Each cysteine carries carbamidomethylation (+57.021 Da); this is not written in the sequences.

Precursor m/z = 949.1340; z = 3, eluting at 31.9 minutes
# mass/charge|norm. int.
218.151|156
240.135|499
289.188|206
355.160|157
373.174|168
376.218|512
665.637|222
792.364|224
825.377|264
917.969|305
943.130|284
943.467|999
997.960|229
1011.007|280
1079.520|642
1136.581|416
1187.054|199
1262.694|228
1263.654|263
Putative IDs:
- EKDSDLHWETARDPAGGQYLTVSAAK (90%)
PTMs: none | Mass error: +4.3 ppm | Source protein: Nephronectin (Npnt, Q91V88) | Protein's organism: Mus musculus | Neutral mass: 2844.380 Da
Ion assignments:
| m/z | ion |
|---|---|
| 218.151 | y2 |
| 240.135 | b2-18 |
| 289.188 | y3 |
| 355.160 | b3-18 |
| 373.174 | b3 |
| 376.218 | y4 |
| 792.364 | b13(2+) |
| 825.377 | b7 |
| 917.969 | y18(2+) |
| 943.130 | parent-18(3+) |
| 943.467 | parent-17(3+) |
| 1011.007 | y19(2+) |
| 1262.694 | y13 |

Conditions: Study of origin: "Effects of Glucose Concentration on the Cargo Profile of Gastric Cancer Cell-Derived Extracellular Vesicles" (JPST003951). The sample derives from Mus musculus. Sample details: strain: GAN-KP gastric cancer cells; material: extracellular vesicles from conditioned medium. The digest was prepared with trypsin. The mass spectrometer was Q Exactive.